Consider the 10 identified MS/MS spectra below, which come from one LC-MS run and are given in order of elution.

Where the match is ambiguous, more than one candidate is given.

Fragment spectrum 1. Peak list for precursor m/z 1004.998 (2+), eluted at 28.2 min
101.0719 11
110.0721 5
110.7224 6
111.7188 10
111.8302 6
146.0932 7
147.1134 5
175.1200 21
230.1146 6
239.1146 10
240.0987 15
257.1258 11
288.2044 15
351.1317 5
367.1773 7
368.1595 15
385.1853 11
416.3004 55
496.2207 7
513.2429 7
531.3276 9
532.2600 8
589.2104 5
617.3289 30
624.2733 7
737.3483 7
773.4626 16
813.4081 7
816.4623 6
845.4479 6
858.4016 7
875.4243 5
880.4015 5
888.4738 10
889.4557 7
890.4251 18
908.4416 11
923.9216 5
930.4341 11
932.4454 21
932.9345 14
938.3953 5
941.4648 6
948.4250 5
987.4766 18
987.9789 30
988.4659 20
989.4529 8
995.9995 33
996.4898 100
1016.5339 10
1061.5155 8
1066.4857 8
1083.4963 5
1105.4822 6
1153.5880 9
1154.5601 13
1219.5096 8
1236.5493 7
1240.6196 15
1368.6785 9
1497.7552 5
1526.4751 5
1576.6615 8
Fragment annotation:
m/z 147.1134: y1 +K
m/z 416.3004: y3 +LR
m/z 531.3276: y4 +D
m/z 773.4626: y6 +LE
m/z 888.4738: y7 +D
m/z 1016.5339: y8 +Q
m/z 1153.5880: y9 +H
m/z 1240.6196: y10 +S
m/z 1368.6785: y11 +Q
m/z 257.1258: b2 +QQ
m/z 385.1853: b3 +Q
m/z 513.2429: b4 +Q
m/z 1236.5493: b10
m/z 932.4454: y15-NH3(2+)
m/z 239.1146: b2-H2O
m/z 240.0987: b2-NH3
m/z 367.1773: b3-H2O
m/z 368.1595: b3-NH3
m/z 496.2207: b4-NH3
m/z 624.2733: b5-NH3
m/z 1219.5096: b10-NH3
m/z 1576.6615: b13-NH3
m/z 101.0719: a1
m/z 995.9995: p-H2O(2+)
m/z 996.4898: p-NH3(2+)
m/z 110.0721: immonium H
Candidate peptides: {"QQQQQQSHQDLEDLRK": "99%"}

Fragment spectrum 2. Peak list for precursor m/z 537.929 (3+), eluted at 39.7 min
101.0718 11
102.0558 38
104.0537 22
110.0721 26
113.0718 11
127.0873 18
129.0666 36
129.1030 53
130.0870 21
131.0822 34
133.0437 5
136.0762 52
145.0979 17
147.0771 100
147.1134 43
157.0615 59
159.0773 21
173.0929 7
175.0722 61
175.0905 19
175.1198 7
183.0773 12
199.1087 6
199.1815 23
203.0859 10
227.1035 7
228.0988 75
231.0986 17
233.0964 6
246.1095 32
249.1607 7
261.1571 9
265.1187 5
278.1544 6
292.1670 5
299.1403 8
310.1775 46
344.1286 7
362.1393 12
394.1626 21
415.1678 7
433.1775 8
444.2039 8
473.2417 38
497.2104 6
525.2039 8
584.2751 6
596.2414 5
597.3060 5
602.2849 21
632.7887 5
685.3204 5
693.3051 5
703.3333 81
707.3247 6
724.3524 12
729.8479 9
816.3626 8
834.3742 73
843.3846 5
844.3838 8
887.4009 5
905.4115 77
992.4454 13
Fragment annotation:
m/z 147.1134: y1 +K
m/z 707.3247: y6
m/z 844.3838: y7 +H
m/z 693.3051: y11(2+)
m/z 129.1030: y1-H2O
m/z 130.0870: y1-NH3
m/z 199.1815: a2
m/z 101.0718: immonium Q
m/z 102.0558: immonium E
m/z 110.0721: immonium H
m/z 136.0762: immonium Y
Candidate peptides: {"LLYTNYHDESQTK": "90%"}

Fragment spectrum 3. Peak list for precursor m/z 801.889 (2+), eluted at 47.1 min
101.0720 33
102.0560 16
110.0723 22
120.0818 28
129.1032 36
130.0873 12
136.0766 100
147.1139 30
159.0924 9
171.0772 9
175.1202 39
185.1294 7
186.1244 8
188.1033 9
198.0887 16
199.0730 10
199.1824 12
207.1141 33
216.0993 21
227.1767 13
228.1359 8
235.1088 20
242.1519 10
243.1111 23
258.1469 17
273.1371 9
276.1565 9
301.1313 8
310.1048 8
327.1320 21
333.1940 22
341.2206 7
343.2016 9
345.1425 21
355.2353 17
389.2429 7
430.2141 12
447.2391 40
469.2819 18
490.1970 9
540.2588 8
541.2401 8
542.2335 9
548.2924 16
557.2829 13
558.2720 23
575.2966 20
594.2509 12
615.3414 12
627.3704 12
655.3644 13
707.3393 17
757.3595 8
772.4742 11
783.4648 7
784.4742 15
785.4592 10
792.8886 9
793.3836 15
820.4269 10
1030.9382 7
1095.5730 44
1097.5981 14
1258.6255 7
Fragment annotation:
m/z 147.1139: y1 +K
m/z 276.1565: y2 +E
m/z 389.2429: y3 +I
m/z 1095.5730: y9
m/z 548.2924: y9(2+)
m/z 1258.6255: y10 +Y
m/z 216.0993: b2 +QS
m/z 345.1425: b3 +E
m/z 129.1032: y1-H2O
m/z 130.0873: y1-NH3
m/z 258.1469: y2-H2O
m/z 198.0887: b2-H2O
m/z 199.0730: b2-NH3
m/z 327.1320: b3-H2O
m/z 490.1970: b4-H2O
m/z 101.0720: a1
m/z 188.1033: a2
m/z 792.8886: p-H2O(2+)
m/z 793.3836: p-NH3(2+)
m/z 594.2509: internal-PETHE
m/z 707.3393: internal-PETHEL
m/z 102.0560: immonium E
m/z 110.0723: immonium H
m/z 136.0766: immonium Y
Candidate peptides: {"QSEYPETHELIEK": "99%"}

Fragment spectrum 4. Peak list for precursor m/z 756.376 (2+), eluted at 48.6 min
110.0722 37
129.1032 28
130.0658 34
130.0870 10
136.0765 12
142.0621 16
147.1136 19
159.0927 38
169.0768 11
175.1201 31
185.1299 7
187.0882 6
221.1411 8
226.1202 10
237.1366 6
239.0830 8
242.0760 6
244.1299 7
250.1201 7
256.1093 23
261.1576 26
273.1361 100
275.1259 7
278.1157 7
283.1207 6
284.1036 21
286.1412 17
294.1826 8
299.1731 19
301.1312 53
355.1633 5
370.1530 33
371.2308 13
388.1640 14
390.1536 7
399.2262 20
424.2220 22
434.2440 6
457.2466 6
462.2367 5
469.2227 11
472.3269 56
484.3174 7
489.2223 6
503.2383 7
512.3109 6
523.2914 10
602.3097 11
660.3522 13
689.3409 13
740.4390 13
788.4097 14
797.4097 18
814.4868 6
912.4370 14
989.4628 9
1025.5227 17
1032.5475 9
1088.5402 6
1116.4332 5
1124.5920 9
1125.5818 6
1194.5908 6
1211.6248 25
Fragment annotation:
m/z 147.1136: y1 +K
m/z 261.1576: y2 +N
m/z 424.2220: y3 +Y
m/z 523.2914: y4 +V
m/z 660.3522: y5 +H
m/z 797.4097: y6 +H
m/z 912.4370: y7 +D
m/z 1025.5227: y8 +I
m/z 1124.5920: y9 +V
m/z 1211.6248: y10 +S
m/z 301.1312: b2 +NW
m/z 388.1640: b3 +S
m/z 989.4628: b8
m/z 1088.5402: b9 +V
m/z 129.1032: y1-H2O
m/z 130.0870: y1-NH3
m/z 244.1299: y2-NH3
m/z 1194.5908: y10-NH3
m/z 283.1207: b2-H2O
m/z 284.1036: b2-NH3
m/z 370.1530: b3-H2O
m/z 469.2227: b4-H2O
m/z 273.1361: a2
m/z 237.1366: internal-HV
m/z 250.1201: internal-YN-CO
m/z 275.1259: internal-HH
m/z 278.1157: internal-YN
m/z 390.1536: internal-DHH
m/z 489.2223: internal-DHHV
m/z 503.2383: internal-IDHH
m/z 110.0722: immonium H
m/z 136.0765: immonium Y
m/z 159.0927: immonium W
Candidate peptides: {"NWSVIDHHVYNK": "99%"}

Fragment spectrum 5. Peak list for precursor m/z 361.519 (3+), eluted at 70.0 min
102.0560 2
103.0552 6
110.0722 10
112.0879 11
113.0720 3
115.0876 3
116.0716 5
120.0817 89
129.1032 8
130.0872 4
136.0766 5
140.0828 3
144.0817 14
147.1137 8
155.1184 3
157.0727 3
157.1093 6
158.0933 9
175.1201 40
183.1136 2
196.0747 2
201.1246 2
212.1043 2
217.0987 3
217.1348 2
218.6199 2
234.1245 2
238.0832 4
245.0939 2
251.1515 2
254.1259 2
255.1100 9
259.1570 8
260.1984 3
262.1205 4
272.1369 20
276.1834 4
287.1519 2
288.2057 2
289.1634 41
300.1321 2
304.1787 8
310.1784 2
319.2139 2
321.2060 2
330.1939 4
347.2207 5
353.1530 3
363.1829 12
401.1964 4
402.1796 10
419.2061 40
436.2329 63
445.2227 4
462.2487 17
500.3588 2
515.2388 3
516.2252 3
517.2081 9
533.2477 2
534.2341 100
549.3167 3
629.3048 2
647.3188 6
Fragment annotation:
m/z 175.1201: y1 +R
m/z 289.1634: y2 +N
m/z 436.2329: y3 +F
m/z 218.6199: y3(2+)
m/z 549.3167: y4 +L
m/z 304.1787: b2 +RF
m/z 419.2061: b3 +D
m/z 534.2341: b4 +D
m/z 647.3188: b5 +L
m/z 157.1093: y1-H2O
m/z 158.0933: y1-NH3
m/z 272.1369: y2-NH3
m/z 287.1519: b2-NH3
m/z 144.0817: b2-NH3(2+)
m/z 401.1964: b3-H2O
m/z 402.1796: b3-NH3
m/z 516.2252: b4-H2O
m/z 517.2081: b4-NH3
m/z 629.3048: b5-H2O
m/z 276.1834: a2
m/z 234.1245: internal-FN-CO
m/z 262.1205: internal-FN
m/z 112.0879: immonium R-NH3
m/z 120.0817: immonium F
Candidate peptides: {"RFDDLFNR": "99%"}

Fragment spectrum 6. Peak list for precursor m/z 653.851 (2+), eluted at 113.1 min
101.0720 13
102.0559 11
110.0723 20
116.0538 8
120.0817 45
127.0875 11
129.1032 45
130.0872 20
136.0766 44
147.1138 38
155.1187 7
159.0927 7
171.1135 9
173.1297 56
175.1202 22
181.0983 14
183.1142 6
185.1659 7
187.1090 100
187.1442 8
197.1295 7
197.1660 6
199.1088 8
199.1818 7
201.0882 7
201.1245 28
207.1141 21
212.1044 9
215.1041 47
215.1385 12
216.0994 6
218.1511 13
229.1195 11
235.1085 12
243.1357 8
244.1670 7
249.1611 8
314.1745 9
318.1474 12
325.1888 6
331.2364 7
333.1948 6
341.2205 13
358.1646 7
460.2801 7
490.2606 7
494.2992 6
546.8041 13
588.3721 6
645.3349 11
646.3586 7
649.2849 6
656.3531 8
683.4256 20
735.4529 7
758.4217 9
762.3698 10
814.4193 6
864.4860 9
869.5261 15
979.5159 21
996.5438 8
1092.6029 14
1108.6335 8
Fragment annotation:
m/z 147.1138: y1 +K
m/z 218.1511: y2 +A
m/z 331.2364: y3 +I
m/z 460.2801: y4 +E
m/z 588.3721: y5 +K
m/z 864.4860: y7 +EF
m/z 979.5159: y8 +D
m/z 490.2606: y8(2+)
m/z 1092.6029: y9 +L
m/z 546.8041: y9(2+)
m/z 215.1041: b2 +DV
m/z 129.1032: y1-H2O
m/z 130.0872: y1-NH3
m/z 201.1245: y2-NH3
m/z 187.1090: a2
m/z 645.3349: p-NH3(2+)
m/z 215.1385: internal-EI-CO
m/z 229.1195: internal-LD
m/z 243.1357: internal-EI
m/z 314.1745: internal-EIA
m/z 358.1646: internal-LDE
m/z 102.0559: immonium E
m/z 120.0817: immonium F
Candidate peptides: {"DVLDEFKEIAK": "99%"}

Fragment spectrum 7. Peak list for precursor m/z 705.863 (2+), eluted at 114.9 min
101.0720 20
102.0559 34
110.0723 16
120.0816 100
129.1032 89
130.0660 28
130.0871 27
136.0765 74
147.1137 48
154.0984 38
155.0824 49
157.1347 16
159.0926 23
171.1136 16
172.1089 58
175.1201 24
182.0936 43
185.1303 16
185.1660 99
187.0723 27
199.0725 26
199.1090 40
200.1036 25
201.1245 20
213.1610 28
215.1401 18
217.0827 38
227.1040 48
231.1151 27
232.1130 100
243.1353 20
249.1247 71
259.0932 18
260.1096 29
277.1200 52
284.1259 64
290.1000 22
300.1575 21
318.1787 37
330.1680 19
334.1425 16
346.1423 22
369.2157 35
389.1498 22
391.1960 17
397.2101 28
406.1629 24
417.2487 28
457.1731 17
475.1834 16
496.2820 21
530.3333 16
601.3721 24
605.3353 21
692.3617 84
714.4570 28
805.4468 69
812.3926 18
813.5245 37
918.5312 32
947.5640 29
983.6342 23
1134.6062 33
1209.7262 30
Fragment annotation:
m/z 175.1201: y1 +R
m/z 391.1960: y3 +SE
m/z 605.3353: y5 +TI
m/z 692.3617: y6 +S
m/z 805.4468: y7 +L
m/z 918.5312: y8 +L
m/z 1134.6062: y10 +SE
m/z 277.1200: b2 +EF
m/z 346.1423: b3-H2O
m/z 475.1834: b4-H2O
m/z 102.0559: a1
m/z 249.1247: a2
m/z 330.1680: internal-SEL
m/z 120.0816: immonium F
Candidate peptides: {"EFSELLSTISER": "99%"}
Likely interfering peptide: QAPEGIVIALVGNK [z=2] - y1 147.1137, b2 200.1036, y3 318.1787, y4 417.2487, y5 530.3333, y6 601.3721, y7 714.4570, y8 813.5245, y10 983.6342, y12 1209.7262

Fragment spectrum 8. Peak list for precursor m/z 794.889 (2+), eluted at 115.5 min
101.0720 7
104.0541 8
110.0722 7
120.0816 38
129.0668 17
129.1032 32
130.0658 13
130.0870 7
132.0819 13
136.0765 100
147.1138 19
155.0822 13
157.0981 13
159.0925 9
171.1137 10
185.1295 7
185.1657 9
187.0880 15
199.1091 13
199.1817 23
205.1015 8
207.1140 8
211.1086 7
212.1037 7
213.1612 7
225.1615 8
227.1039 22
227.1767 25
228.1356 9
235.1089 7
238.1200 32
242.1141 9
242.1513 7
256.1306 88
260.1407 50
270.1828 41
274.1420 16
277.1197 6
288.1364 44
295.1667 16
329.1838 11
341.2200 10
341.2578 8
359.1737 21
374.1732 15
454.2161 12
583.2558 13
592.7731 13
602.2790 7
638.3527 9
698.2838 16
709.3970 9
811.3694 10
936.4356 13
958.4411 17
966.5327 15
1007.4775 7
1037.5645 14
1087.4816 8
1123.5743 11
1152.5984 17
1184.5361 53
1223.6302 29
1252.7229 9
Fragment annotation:
m/z 295.1667: y2 +YL
m/z 288.1364: b2 +TW
m/z 359.1737: b3 +A
m/z 1007.4775: b8
m/z 936.4356: y8-H2O
m/z 260.1407: a2
m/z 136.0765: immonium Y
m/z 159.0925: immonium W
Candidate peptides: {"TWAYLDKETDAYL": "90%"}
Likely interfering peptide: ATTMPEFIDEC(cam)FK [z=2] - y1 147.1138, b3 274.1420, y4 583.2558, y5 698.2838, y6 811.3694, y8 1087.4816, y9 1184.5361

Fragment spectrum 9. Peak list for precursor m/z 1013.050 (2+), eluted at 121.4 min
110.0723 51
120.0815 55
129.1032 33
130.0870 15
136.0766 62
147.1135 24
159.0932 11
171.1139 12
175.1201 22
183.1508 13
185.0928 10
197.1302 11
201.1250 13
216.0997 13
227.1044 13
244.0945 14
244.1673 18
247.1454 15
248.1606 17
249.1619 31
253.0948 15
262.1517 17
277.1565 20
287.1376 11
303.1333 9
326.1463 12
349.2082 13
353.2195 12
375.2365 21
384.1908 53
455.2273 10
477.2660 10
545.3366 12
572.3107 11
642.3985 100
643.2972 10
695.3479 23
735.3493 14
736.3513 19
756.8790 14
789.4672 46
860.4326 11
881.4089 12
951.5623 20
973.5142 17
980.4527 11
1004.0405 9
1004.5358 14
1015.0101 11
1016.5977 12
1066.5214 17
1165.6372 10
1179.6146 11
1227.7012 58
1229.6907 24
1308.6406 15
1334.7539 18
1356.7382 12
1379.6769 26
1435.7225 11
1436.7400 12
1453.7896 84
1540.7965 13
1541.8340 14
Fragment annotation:
m/z 175.1201: y1 +R
m/z 262.1517: y2 +S
m/z 375.2365: y3 +I
m/z 545.3366: y5 +GI
m/z 642.3985: y6 +P
m/z 789.4672: y7 +F
m/z 1016.5977: y9 +NI
m/z 1227.7012: y11 +PN
m/z 1356.7382: y12 +E
m/z 1453.7896: y13 +P
m/z 572.3107: b6
m/z 1436.7400: y13-NH3
m/z 353.2195: b4-H2O
m/z 129.1032: a2
m/z 1004.0405: p-H2O(2+)
m/z 1004.5358: p-NH3(2+)
m/z 171.1139: internal-GL
m/z 185.0928: internal-SP
m/z 201.1250: internal-IS
m/z 216.0997: internal-TN
m/z 227.1044: internal-PE
m/z 303.1333: internal-TNS
m/z 326.1463: internal-PNN
m/z 120.0815: immonium F
Candidate peptides: {"VGLTNSPEPNNIFPGIISR": "99%"}

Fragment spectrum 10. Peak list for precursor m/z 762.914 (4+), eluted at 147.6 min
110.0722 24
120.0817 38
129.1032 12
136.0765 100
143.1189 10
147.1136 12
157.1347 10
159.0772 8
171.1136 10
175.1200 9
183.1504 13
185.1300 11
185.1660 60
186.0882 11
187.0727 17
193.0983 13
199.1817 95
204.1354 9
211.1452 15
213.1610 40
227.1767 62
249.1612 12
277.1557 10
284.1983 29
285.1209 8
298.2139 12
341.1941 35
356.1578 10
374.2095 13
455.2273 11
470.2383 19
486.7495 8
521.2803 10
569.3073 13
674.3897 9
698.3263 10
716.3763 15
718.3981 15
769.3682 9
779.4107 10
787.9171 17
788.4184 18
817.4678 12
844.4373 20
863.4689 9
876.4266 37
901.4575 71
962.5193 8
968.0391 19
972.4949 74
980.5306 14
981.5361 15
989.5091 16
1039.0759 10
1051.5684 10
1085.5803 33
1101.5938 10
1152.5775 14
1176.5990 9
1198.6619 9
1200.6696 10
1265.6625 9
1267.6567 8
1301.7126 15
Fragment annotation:
m/z 147.1136: y1 +K
m/z 204.1354: y2 +G
m/z 341.1941: y3 +H
m/z 470.2383: y4 +E
m/z 569.3073: y5 +V
m/z 716.3763: y6 +F
m/z 844.4373: y8 +GA
m/z 901.4575: y9 +G
m/z 972.4949: y10 +A
m/z 486.7495: y10(2+)
m/z 1085.5803: y11 +I
m/z 1198.6619: y12 +L
m/z 227.1767: b2 +IL
m/z 298.2139: b3 +A
m/z 787.9171: b15(2+)
m/z 1039.0759: b19(2+)
m/z 129.1032: y1-H2O
m/z 779.4107: b15-NH3(2+)
m/z 199.1817: a2
m/z 157.1347: internal-LA-CO
m/z 185.1300: internal-LA
m/z 185.1660: internal-VL-CO
m/z 186.0882: internal-AN
m/z 213.1610: internal-VL
m/z 249.1612: internal-IY-CO
m/z 277.1557: internal-IY
m/z 110.0722: immonium H
m/z 120.0817: immonium F
m/z 136.0765: immonium Y
m/z 788.4184: b15(2+) isotope
Candidate peptides: {"ILATNSVPVLHEANDIYLIAGGAFVEHGK": "99%"}

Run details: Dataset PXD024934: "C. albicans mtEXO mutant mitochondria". The sample originates from Candida albicans. Isolated mitochondria; filter-aided sample preparation with trypsin digestion on 30 kDa spin filters; LC-MS/MS on an LTQ Orbitrap Elite. Experimental condition: material: isolated mitochondria; extract: FASP trypsin digest. The peptides come from proteins digested with trypsin. Fragmentation: HCD; instrument: LTQ Orbitrap Elite.